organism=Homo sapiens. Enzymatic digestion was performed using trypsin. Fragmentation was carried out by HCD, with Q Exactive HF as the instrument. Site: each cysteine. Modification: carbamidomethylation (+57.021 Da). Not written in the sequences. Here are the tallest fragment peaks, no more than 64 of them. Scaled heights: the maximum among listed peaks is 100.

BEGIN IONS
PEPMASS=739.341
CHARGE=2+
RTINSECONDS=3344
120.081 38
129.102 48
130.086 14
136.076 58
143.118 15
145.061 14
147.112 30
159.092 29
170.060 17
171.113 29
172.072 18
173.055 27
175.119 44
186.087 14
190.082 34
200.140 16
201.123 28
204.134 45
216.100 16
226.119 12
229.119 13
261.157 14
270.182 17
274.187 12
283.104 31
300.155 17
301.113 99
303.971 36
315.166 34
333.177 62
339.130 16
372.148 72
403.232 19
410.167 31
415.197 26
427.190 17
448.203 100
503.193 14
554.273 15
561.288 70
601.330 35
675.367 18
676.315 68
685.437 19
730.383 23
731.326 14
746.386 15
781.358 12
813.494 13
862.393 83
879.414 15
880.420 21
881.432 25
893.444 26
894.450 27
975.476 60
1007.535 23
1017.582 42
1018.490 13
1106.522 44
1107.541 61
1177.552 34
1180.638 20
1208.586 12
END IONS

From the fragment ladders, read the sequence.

The precursor sits at m/z 739.341 with charge 2+, so the neutral mass is 1476.667 Da.

y ions: C-terminus first, starting mass water plus a proton (19.018):
y1 147.112: +128.094 = K
y2 204.134: +57.022 = G
y3 333.177: +129.043 = E
y4 448.203: +115.026 = maybe D
y5 561.288: +113.085 = L/I
y6 676.315: +115.027 = D
y7 862.393: +186.078 = W
y8 975.476: +113.083 = L/I
y9 1106.522: +131.046 = M
y10 1177.552: +71.030 = A
From the final y ion to the full peptide (MH+): 300.12 = a gap (could be H + Y, or N + W, in either order)

From the N-terminus, the b series, with one proton (1.007) as its origin:
b2 173.055: +172.048 = a gap (could be D + G, in either order)
b3 301.113: +128.058 = Q
b4 372.148: +71.035 = A
b5 503.193: +131.045 = M

Partial sequence: [172.048]QAMLWDL[115.026]EGK. L = Leu or Ile.

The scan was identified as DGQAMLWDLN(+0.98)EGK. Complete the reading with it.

- DG: calculated 172.048, observed 172.048
- N(+0.98): calculated 115.027, observed 115.026
Calculated mass 1476.655 Da; observed 1476.667 Da.

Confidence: near certain
Assigned peaks: 129.10 is y1-H2O; 130.09 is y1-NH3; 145.06 is a2; 147.11 is y1; 159.09 is immonium W; 173.06 is b2; 186.09 is int(GQ); 201.12 is int(DL-CO); 204.13 is y2; 229.12 is int(DL); 283.10 is b3-H2O; 301.11 is b3; 315.17 is y3-H2O; 333.18 is y3; 372.15 is b4; 415.20 is int(LWD); 448.20 is y4; 503.19 is b5; 561.29 is y5; 676.32 is y6; 862.39 is y7; 975.48 is y8; 1106.52 is y9; 1177.55 is y10